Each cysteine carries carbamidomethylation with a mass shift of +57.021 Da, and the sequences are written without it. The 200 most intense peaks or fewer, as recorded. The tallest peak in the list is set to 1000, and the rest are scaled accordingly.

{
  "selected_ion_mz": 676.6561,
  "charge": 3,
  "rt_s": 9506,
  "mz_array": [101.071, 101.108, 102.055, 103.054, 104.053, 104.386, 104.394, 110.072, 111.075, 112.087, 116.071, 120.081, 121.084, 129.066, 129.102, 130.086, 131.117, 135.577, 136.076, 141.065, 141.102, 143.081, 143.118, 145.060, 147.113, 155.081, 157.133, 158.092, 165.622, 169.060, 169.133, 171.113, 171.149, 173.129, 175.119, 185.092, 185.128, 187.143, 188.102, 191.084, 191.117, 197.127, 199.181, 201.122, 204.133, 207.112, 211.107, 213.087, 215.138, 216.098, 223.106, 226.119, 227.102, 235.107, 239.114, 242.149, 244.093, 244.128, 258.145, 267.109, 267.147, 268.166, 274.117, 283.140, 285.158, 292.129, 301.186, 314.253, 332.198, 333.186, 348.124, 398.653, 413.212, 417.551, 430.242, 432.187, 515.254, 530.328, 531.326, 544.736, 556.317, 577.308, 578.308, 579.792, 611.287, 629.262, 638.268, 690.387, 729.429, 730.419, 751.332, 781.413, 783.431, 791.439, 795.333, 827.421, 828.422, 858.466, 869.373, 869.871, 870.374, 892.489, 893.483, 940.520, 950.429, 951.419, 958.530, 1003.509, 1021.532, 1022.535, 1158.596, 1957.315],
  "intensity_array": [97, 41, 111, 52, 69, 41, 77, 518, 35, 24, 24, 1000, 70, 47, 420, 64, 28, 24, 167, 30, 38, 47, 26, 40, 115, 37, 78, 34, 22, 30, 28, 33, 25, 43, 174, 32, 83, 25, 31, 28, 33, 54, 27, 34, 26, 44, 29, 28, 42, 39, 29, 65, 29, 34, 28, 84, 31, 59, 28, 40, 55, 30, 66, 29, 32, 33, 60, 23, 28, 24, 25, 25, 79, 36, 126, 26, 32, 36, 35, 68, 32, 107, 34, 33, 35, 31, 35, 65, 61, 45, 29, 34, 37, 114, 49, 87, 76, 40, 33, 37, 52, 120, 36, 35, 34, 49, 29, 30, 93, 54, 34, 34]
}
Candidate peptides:
- KDGMGFSFHETTIFPGTR - 99%
Monoisotopic mass: 2026.9571 Da; Backbone bonds with an ion: 12 of 17
Ion assignments:
175.119 y1
333.186 y3
430.242 y4
577.308 y5
690.387 y6
791.439 y7
892.489 y8
1021.532 y9
1158.596 y10
579.792 y10++
950.429 y17++
244.128 b2
432.187 b4
870.374 b8
158.092 y1-NH3
413.212 y4-NH3
207.112 y4-NH3++
1003.509 y9-H2O
226.119 b2-H2O
227.102 b2-NH3
283.140 b3-H2O
101.108 a1
155.081 internal PG
187.143 internal TI-CO
197.127 internal TI-H2O
215.138 internal TI
235.107 internal FS
239.114 internal HE-CO
267.109 internal HE
274.117 internal GFS-H2O
292.129 internal GFS
102.055 E immonium
104.053 M immonium
110.072 H immonium
112.087 R-NH3 immonium
120.081 F immonium
111.075 H immonium 13C
121.084 F immonium 13C
578.308 y5 13C
1022.535 y9 13C

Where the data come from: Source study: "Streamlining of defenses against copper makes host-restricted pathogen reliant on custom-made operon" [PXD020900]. The specimen is from Bordetella bronchiseptica. Experimental condition: material: cells; medium: Stainer-Scholte medium. The protease here was trypsin. Acquired on Q Exactive.